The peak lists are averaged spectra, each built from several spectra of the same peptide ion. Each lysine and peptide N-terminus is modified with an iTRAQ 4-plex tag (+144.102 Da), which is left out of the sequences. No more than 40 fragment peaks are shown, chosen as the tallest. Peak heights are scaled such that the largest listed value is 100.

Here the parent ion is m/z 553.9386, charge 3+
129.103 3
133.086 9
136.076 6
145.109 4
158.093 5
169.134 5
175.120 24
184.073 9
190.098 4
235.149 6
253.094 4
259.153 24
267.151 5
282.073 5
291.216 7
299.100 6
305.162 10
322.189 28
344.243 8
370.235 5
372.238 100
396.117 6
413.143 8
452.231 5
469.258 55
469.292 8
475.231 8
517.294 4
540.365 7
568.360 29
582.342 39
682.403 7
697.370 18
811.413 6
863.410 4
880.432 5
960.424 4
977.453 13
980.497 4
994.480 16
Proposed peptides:
#1 NLPVNS[Phospho]NDLFFR - 99%
Formula: C69[13C]3H111N19[15N]O23P
Fragment ions: 145.109 whole tag; 158.093 y1-NH3; 175.120 y1; 259.153 b1; 305.162 y2-NH3; 322.189 y2; 344.243 a2; 372.238 b2; 452.231 y3-NH3; 469.258 y3; 469.292 b3; 540.365 a4; 568.360 b4; 582.342 y4; 682.403 b5; 697.370 y5; 811.413 y6; 880.432 y7-H3PO4; 980.497 b8-H3PO4; 994.480 y8-H3PO4

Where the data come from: The sample is from Plasmodium falciparum. The data were collected using HCD fragmentation.